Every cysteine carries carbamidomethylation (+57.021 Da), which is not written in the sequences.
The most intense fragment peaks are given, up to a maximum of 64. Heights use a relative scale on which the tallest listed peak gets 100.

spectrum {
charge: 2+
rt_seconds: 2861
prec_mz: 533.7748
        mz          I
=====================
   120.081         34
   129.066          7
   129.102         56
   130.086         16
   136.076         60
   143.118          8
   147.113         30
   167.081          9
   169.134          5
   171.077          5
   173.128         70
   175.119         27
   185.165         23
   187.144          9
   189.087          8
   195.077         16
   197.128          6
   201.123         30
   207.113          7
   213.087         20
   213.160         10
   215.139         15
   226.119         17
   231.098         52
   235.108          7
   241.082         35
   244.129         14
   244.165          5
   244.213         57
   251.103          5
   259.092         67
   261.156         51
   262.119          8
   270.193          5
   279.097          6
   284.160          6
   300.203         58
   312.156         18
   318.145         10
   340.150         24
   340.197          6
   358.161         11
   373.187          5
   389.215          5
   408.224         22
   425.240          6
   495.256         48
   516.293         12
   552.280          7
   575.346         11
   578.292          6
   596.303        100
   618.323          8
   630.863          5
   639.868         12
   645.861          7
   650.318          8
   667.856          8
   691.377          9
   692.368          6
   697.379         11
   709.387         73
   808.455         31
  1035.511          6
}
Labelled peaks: 147.113 = y1 +K | 261.156 = y2 +N | 408.224 = y3 +F | 495.256 = y4 +S | 596.303 = y5 +T | 709.387 = y6 +L | 808.455 = y7 +V | 259.092 = b2 +EE | 358.161 = b3 +V | 129.102 = y1-H2O | 130.086 = y1-NH3 | 244.129 = y2-NH3 | 578.292 = y5-H2O | 691.377 = y6-H2O | 692.368 = y6-NH3 | 241.082 = b2-H2O | 340.150 = b3-H2O | 231.098 = a2 | 171.077 = int(TS-H2O) | 185.165 = int(VL-CO) | 187.144 = int(LT-CO) | 189.087 = int(TS) | 197.128 = int(LT-H2O) | 207.113 = int(SF-CO) | 213.160 = int(VL) | 215.139 = int(LT) | 235.108 = int(SF) | 262.119 = int(FN) | 120.081 = immonium F
Possible sequences:
* EEVLTSFNK (secure, 99%)
Theoretical neutral mass: 1065.5342 Da; Error: +0.8 ppm; Share of listed intensity explained: 58%; Observed mass: 1065.535 Da; Residues the ladder does not order: none

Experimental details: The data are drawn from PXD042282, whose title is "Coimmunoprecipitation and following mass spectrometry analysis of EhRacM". This sample is of Entamoeba histolytica HM-1:IMSS origin. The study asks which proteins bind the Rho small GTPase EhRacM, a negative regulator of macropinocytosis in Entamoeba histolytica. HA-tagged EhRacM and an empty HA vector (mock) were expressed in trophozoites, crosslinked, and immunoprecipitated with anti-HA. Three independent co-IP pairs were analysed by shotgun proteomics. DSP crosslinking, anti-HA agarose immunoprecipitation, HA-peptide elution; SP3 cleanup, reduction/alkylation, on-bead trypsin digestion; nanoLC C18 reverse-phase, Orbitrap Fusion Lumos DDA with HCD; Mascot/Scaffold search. Sample details: strain: HM-1:IMSS; material: trophozoites; genotype: HA-EhRacM overexpression; treatment: DSP crosslinking; medium: BIS medium; extract: anti-HA co-immunoprecipitation eluate. Protease: trypsin. Data were collected on Orbitrap Fusion Lumos.